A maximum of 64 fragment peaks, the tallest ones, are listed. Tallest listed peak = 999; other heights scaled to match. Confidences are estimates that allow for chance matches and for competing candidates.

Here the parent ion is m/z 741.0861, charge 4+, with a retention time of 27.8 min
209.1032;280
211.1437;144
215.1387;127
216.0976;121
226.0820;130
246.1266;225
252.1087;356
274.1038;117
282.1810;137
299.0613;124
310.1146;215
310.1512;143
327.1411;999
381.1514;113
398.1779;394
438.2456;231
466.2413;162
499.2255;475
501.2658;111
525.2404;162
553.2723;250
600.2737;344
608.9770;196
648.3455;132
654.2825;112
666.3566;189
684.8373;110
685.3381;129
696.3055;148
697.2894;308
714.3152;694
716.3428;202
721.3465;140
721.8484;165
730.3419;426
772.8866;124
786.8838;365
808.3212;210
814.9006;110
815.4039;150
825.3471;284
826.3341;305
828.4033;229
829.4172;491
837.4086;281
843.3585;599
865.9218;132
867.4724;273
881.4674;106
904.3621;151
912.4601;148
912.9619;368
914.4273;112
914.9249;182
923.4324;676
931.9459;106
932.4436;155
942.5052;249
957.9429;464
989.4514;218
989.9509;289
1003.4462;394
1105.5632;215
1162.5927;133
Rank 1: LTNHSLYLYGHC(+57.02)ITGDC(+57.02)IENTTAHNG [0.99]
Mods: carbamidomethylation on C12 and carbamidomethylation on C17
Calculated monoisotopic mass: 2960.3181 Da
Order not shown by the fragments: L1-T2, N3-H4, H11-C12, H24-G26
Explained peaks:
209.1032;280 <internal AH>
211.1437;144 <?>
215.1387;127 <b2>
216.0976;121 <internal TN>
226.0820;130 <?>
246.1266;225 <?>
252.1087;356 <internal NH>
274.1038;117 <internal TGD>
282.1810;137 <?>
299.0613;124 <?>
310.1146;215 <y3-NH3>
310.1512;143 <internal TAH>
327.1411;999 <y3>
381.1514;113 <y4-NH3>
398.1779;394 <y4>
438.2456;231 <a4>
466.2413;162 <b4>
499.2255;475 <y5>
501.2658;111 <?>
525.2404;162 <?>
553.2723;250 <b5>
600.2737;344 <y6>
608.9770;196 <?>
648.3455;132 <b6-H2O>
654.2825;112 <?>
666.3566;189 <b6>
684.8373;110 <?>
685.3381;129 <?>
696.3055;148 <y7-H2O>
697.2894;308 <y7-NH3>
714.3152;694 <y7>
716.3428;202 <?>
721.3465;140 <?>
721.8484;165 <?>
730.3419;426 <b12++>
772.8866;124 <?>
786.8838;365 <b13++>
808.3212;210 <?>
814.9006;110 <?>
815.4039;150 <?>
825.3471;284 <y8-H2O>
826.3341;305 <y8-NH3>
828.4033;229 <b14-H2O++>
829.4172;491 <b7>
837.4086;281 <b14++>
843.3585;599 <y8>
865.9218;132 <b15++>
867.4724;273 <?>
881.4674;106 <?>
904.3621;151 <?>
912.4601;148 <?>
912.9619;368 <?>
914.4273;112 <b16-H2O++>
914.9249;182 <b16-NH3++>
923.4324;676 <b16++>
931.9459;106 <?>
932.4436;155 <?>
942.5052;249 <b8>
957.9429;464 <?>
989.4514;218 <?>
989.9509;289 <?>
1003.4462;394 <b17++>
1105.5632;215 <b9>
1162.5927;133 <b10>

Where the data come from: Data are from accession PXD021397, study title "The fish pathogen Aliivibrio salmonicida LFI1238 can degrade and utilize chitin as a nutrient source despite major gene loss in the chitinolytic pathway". The sample was prepared from Aliivibrio salmonicida LFI1238. The sample: strain: LFI1238; medium: minimal medium with 1% beta-chitin as sole carbon source; time: mid-exponential phase. Protease used: trypsin. The peptide ions were fragmented by HCD; the mass spectrometer was Q Exactive.